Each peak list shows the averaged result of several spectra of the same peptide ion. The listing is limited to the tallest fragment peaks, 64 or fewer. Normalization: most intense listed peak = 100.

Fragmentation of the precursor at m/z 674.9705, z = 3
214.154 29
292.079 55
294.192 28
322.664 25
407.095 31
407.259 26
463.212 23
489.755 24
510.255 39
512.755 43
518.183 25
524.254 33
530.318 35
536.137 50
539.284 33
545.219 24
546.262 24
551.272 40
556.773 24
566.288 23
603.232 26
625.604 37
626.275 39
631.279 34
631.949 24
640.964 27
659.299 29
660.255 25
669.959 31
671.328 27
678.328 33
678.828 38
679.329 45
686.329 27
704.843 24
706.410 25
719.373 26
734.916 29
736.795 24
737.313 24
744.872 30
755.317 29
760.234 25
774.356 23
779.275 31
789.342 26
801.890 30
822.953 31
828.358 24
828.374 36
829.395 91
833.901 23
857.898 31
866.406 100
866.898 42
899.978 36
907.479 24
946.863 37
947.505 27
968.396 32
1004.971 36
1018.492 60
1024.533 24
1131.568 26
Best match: MC[Carbamidomethyl]EDLENIDDLHMIFK, good, 90%
Modified residues: carbamidomethylation on C2; Calculated monoisotopic mass: 2021.8897 Da; Cleavages seen: 7 of 15; Order not shown by the fragments: L5-N7, D9-M13, I14-K16
Peak identities:
292.079 → b2
407.259 → y3
518.183 → internal C[Carbamidomethyl]EDL
536.137 → b4
566.288 → y9^2
631.279 → y15^3
678.828 → y11-H2O^2
679.329 → y11-NH3^2
760.234 → b6-H2O
801.890 → y13^2
857.898 → y14-NH3^2
866.406 → y14^2
866.898 → y14^2 13C
1018.492 → y8
1131.568 → y9

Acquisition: Source species: Zea mays. The spectra were recorded with CID fragmentation.